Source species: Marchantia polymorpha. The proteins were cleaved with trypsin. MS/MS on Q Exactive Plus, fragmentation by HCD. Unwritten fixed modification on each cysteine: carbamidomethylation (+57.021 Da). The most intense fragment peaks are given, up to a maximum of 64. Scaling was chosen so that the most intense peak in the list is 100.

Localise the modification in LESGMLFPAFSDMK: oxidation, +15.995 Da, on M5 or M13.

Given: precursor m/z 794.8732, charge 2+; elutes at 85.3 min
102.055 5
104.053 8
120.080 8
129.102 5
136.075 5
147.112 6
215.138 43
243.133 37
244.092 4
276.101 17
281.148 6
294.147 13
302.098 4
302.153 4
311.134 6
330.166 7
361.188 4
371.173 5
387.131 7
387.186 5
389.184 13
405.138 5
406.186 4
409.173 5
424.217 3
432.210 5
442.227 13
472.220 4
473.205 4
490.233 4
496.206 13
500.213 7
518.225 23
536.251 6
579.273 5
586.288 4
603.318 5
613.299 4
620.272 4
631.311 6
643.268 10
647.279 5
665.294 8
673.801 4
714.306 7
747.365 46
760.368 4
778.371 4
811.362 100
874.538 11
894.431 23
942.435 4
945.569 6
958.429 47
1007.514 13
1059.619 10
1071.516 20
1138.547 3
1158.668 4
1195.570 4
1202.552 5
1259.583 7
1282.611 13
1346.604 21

b5 at 518.225, y7 at 811.362 and y8 at 958.429: consistent with M13, not with M5. So it is M13: LESGMLFPAFSDM[Oxidation]K.

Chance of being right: 99%
Fragment matches:
y7: 811.36
y8: 958.43
y7-CH4SO: 747.37
a2: 215.14
b2: 243.13
y8-CH4SO: 894.43
b5: 518.23
y12: 1346.60
y9: 1071.52
int SGM: 276.10
y9-CH4SO: 1007.51
y2: 294.15
y4: 496.21
y12-CH4SO: 1282.61
int SGML: 389.18
y5: 643.27
y12-NH3++: 665.29
imm. M: 104.05
imm. F: 120.08
y6: 714.31
y11: 1259.58
b5-H2O: 500.21
b3: 330.17
y1: 147.11
b6: 631.31
a6: 603.32
b4: 387.19
y10: 1202.55
y3: 409.17
imm. E: 102.06
y5-CH4SO: 579.27
y1-H2O: 129.10
y4-CH4SO: 432.21
y7++: 406.19
b7-H2O: 760.37
y11-CH4SO: 1195.57
a5: 490.23
y12++: 673.80
b7: 778.37
b6-H2O: 613.30
int GML: 302.15